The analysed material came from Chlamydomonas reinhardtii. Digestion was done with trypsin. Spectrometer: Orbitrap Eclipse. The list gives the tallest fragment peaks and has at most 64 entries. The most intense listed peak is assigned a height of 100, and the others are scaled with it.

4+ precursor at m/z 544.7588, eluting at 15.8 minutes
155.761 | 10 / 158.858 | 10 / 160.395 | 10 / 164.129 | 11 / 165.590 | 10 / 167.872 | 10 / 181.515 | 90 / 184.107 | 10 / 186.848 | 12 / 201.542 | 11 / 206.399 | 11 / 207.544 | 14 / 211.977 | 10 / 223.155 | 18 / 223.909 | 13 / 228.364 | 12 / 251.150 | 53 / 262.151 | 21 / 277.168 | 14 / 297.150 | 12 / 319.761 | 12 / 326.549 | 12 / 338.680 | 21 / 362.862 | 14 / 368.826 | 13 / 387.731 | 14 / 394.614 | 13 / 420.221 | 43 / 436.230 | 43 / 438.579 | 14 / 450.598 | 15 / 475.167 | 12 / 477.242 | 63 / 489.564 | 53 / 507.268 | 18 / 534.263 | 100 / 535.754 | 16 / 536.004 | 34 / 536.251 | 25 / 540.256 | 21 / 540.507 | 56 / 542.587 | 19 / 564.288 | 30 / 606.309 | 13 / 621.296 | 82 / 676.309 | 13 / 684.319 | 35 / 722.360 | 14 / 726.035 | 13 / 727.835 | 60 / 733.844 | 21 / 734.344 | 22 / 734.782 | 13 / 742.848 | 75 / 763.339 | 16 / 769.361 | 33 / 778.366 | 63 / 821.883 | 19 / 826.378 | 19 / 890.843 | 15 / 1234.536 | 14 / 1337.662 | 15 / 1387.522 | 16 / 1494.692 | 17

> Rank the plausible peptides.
{"HLGGAAGGTSFREQDASGGGTSR": 0.99}

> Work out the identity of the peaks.
262.151 = y2+ | 420.221 = y4+ | 477.242 = y5+ | 534.263 = y6+ | 621.296 = y7+ | 684.319 = y13++ | 727.835 = y14++ | 251.150 = b2+ | 436.230 = b5+ | 507.268 = b6+ | 564.288 = b7+ | 722.360 = b9+ | 742.848 = b15++ | 778.366 = b16++ | 821.883 = b17++ | 826.378 = y17-H2O++ | 733.844 = b15-H2O++ | 769.361 = b16-H2O++ | 223.155 = a2+ | 540.256 = p-H2O++++ | 540.507 = p-NH3++++ | 734.344 = b15-H2O++ M+1

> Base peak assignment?
The ion at m/z 534.263 is y6+, corresponding to the last 6 residues (GGGTSR), charge 1+.

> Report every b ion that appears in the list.
b2, b5, b6, b7, b9, b15, b16 and b17.

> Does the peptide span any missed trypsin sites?
missed=1; after R12.

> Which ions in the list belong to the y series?
y2, y4, y5, y6, y7, y13 and y14.